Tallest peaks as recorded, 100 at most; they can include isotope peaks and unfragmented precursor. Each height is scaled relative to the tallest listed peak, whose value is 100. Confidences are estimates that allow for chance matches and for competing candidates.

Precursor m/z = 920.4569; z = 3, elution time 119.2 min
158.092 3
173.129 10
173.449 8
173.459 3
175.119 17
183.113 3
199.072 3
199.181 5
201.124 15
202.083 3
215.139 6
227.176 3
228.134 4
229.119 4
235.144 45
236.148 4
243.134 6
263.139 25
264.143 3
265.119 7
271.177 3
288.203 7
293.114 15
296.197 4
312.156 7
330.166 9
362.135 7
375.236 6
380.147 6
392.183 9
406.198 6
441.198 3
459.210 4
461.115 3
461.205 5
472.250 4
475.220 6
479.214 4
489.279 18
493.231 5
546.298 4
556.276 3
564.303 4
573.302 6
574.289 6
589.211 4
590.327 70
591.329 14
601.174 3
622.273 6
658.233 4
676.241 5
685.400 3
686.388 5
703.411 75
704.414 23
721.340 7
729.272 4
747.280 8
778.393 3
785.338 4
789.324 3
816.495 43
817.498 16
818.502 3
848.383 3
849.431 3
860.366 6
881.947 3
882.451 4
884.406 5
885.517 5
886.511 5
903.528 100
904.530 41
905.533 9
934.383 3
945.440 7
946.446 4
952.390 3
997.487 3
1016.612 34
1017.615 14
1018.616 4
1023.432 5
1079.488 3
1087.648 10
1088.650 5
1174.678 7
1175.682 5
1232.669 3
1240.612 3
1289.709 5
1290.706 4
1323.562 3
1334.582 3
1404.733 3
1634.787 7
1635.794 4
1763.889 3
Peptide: VYESLEYLKDDDDSALSLITNSIR [0.99]
Modifications: none; Chemical formula: C120H191N29O45; Precursor mass error: -2.2 ppm; Cleavages seen: 21 of 23; Observed mass: 2758.349 Da; Residues the ladder does not order: V1-Y2, L5-E6
Explained peaks:
- y1-NH3, 158.092
- int(SL-CO), 173.129
- y1, 175.119
- int(SL-H2O), 183.113
- int(LI-CO), 199.181
- int(SL), 201.124
- int(NS), 202.083
- int(IT), 215.139
- int(LI), 227.176
- a2, 235.144
- a2 M+1, 236.148
- int(LE), 243.134
- b2, 263.139
- b2 M+1, 264.143
- int(YE-CO), 265.119
- y2-NH3, 271.177
- y2, 288.203
- int(YE), 293.114
- int(ESL-H2O), 312.156
- int(ESL), 330.166
- int(YES-H2O), 362.135
- y3, 375.236
- int(YES), 380.147
- b3, 392.183
- int(LEY), 406.198
- int(ESLE), 459.210
- int(DDDD), 461.115
- b4-H2O, 461.205
- y4-NH3, 472.250
- b4, 479.214
- y4, 489.279
- int(YESL), 493.231
- y5-NH3, 573.302
- b5-H2O, 574.289
- y5, 590.327
- y5 M+1, 591.329
- y6-H2O, 685.400
- y6-NH3, 686.388
- y6, 703.411
- y6 M+1, 704.414
- b6, 721.340
- y7, 816.495
- y7 M+1, 817.498
- y7 M+2, 818.502
- y16^2, 881.947
- y16^2 M+1, 882.451
- b7, 884.406
- y8-H2O, 885.517
- y8, 903.528
- y8 M+1, 904.530
- y8 M+2, 905.533
- b8, 997.487
- y9, 1016.612
- y9 M+1, 1017.615
- y9 M+2, 1018.616
- y10, 1087.648
- y10 M+1, 1088.650
- y11, 1174.678
- y11 M+1, 1175.682
- b10, 1240.612
- y12, 1289.709
- y12 M+1, 1290.706
- y13, 1404.733
- y15, 1634.787
- y15 M+1, 1635.794

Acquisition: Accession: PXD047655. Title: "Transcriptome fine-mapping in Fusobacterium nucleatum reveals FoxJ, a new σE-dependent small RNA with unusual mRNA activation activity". Sample organism: Fusobacterium nucleatum subsp. nucleatum ATCC 23726. Sample conditions: strain: ATCC 23726; material: cells; genome: NZ_CP028109.1. Protease used: trypsin. Fragmentation by HCD; spectra measured on Orbitrap Fusion.